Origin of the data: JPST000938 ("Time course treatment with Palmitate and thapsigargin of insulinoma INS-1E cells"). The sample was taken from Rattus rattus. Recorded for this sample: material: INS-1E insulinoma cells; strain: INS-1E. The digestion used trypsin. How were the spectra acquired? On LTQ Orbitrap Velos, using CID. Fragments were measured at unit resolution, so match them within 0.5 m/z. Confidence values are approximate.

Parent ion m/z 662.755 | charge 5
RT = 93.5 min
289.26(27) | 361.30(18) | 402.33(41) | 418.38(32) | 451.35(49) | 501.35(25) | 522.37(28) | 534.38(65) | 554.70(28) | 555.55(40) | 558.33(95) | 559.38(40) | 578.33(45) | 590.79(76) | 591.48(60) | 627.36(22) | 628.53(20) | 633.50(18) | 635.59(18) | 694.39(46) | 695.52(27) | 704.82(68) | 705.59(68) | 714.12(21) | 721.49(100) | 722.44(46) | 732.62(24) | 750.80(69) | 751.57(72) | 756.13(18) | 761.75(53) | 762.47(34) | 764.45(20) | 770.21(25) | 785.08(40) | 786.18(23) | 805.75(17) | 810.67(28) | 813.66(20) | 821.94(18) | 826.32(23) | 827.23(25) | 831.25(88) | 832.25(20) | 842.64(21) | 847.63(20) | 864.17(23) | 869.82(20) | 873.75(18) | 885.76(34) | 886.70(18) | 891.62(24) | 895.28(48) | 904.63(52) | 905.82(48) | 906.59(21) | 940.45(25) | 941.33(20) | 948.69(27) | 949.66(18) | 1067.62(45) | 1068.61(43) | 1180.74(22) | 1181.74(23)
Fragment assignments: 289.26 = y2 +NR, 402.33 = y3 +L, 501.35 = y4 +V, 558.33 = y5 +G, 721.49 = y6 +Y, 361.30 = y6^2, 891.62 = y8 +GI, 948.69 = y9 +G, 750.80 = y14^2, 831.25 = y15^2 +C[Carbamidomethyl], 895.28 = y16^2 +Q, 418.38 = b1 +[iTRAQ8plex]-L, 694.39 = b3 +M[Oxidation]E, 904.63 = b5 +PI, 1067.62 = b6 +Y, 1180.74 = b7 +L, 1181.74 = b17^2, 821.94 = y15-H2O^2, 559.38 = y5 13C, 695.52 = b3 13C, 722.44 = y6 13C, 949.66 = y9 13C
Peptide: [iTRAQ8plex]-LM[Oxidation]EPIYLVEIQC[Carbamidomethyl]PEQVVGGIYGVLNR
Estimated probability: 99%
Not ruled out: n/a
Elemental formula: C142[13C]7H241N36[15N]O43S2; Calculated monoisotopic mass: 3308.7456 Da; Share of listed intensity explained: 40%; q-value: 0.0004; Observed mass: 3308.739 Da; Order taken from the database: M2-E3, P4-I5, V8-I10, P13-V17, G19-I20, N25-R26